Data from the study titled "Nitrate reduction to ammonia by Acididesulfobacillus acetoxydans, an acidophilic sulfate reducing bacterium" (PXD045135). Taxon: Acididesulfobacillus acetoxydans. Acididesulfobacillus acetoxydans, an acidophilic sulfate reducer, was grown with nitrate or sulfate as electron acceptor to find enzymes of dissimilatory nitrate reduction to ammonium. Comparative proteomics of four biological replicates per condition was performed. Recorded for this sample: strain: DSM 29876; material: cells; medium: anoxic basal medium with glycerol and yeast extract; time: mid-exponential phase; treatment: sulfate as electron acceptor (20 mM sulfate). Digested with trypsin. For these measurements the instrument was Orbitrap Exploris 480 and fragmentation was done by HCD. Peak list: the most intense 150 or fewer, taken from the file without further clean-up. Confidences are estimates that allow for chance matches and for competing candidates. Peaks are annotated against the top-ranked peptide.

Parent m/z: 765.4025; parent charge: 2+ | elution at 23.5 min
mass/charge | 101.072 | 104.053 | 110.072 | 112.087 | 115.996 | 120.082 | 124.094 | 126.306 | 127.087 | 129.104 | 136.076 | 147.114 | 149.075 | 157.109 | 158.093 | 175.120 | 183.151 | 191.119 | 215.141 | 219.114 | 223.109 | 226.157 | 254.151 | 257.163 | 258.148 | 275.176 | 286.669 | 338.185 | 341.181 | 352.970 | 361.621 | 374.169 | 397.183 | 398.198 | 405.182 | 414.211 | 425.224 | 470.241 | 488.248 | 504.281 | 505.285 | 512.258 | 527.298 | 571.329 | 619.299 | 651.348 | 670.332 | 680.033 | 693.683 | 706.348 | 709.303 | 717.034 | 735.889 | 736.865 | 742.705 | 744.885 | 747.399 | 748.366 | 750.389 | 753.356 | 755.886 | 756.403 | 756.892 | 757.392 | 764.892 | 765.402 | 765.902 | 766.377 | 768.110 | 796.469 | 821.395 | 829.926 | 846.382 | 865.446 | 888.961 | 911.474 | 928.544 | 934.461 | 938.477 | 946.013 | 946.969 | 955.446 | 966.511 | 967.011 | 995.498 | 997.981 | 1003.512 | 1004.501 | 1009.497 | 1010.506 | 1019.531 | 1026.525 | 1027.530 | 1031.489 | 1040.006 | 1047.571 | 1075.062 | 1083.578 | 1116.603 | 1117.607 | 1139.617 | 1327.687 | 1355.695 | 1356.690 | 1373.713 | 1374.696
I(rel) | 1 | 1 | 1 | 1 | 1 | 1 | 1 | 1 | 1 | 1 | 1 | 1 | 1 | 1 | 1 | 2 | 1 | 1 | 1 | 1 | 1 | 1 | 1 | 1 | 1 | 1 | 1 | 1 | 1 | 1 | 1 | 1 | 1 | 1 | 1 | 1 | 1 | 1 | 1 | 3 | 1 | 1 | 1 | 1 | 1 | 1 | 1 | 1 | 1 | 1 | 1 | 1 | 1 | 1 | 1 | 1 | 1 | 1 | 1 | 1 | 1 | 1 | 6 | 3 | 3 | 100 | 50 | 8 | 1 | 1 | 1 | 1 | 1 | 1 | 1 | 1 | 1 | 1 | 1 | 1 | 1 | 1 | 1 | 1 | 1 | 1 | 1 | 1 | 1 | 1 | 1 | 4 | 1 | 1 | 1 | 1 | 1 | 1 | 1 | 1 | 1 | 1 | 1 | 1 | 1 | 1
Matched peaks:
m/z 175.120: y1 +R
m/z 504.281: y4 +ISE
m/z 619.299: y5 +D
m/z 706.348: y6 +S
m/z 1003.512: y9 +PSL
m/z 1116.603: y10 +L
m/z 1373.713: y12 +QE
m/z 414.211: b3 +RQE
m/z 527.298: b4 +L
m/z 1026.525: b9
m/z 1139.617: b10 +I
m/z 1355.695: b12 +SE
m/z 157.109: y1-H2O
m/z 158.093: y1-NH3
m/z 374.169: y3-NH3
m/z 397.183: b3-NH3
m/z 1009.497: b9-NH3
m/z 1327.687: a12
m/z 756.403: precursor-H2O²⁺
m/z 756.892: precursor-NH3²⁺
m/z 765.402: precursor²⁺
m/z 101.072: imm Q
m/z 112.087: imm R-NH3
m/z 505.285: y4 iso1
m/z 757.392: precursor-NH3²⁺ iso1
m/z 765.902: precursor²⁺ iso1
m/z 1010.506: b9-NH3 iso1
m/z 1027.530: b9 iso1
m/z 1117.607: y10 iso1
m/z 1356.690: b12 iso1
Call: RQELPSLSDISER (confidence 99%)
Mods: none; Precursor error: +3.9 ppm; Explained intensity: 82%; Cleavages seen: 8 of 12; Neutral mass: 1528.790 Da; Order not shown by the fragments: Q2-E3, P5-L7, S11-E12